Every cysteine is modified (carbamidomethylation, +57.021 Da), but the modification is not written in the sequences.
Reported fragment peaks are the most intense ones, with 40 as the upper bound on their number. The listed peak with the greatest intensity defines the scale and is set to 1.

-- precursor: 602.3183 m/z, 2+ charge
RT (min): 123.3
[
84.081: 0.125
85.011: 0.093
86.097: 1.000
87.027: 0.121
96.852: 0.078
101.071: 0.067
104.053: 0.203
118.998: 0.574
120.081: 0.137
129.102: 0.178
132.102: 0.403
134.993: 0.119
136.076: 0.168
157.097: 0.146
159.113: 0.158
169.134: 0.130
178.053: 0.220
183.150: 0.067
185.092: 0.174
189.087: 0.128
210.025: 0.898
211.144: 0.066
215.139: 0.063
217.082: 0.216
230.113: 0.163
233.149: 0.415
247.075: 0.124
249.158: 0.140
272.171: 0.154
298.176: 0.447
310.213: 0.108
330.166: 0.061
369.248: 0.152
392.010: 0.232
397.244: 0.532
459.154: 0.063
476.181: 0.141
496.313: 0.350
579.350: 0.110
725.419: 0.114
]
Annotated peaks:
86.097,Imm-L/I
397.244,b4
298.176,b3
233.149,y2
132.102,y1
496.313,b5
217.082,int DT
104.053,Imm-M
185.092,b2
230.113,int TQ
369.248,a4
157.097,a2
476.181,int TQMD
189.087,int DT-CO
247.075,int MD
725.419,b7
579.350,b6-H2O
310.213,int PIV
183.150,int PI-CO
101.071,Imm-Q
211.144,int PI
215.139,y2-H2O
330.166,y3-H2O
Proposed peptides:
#1 SPIVVTQMDTL | firm, 99%
PTMs: none | Molecular formula: C52H90N12O18S | Mass error: +0.3 ppm | Source protein: Subtilisin-like protease SBT1.6 (SBT1.6, O49607) | Location: 754-764 | Measured neutral mass: 1202.622 Da

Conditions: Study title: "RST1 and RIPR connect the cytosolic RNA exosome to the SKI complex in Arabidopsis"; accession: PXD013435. Species sampled: Arabidopsis thaliana. The sample: strain: Col-0; material: flower buds. Peptides were produced with trypsin as the protease. The instrument used was Q Exactive.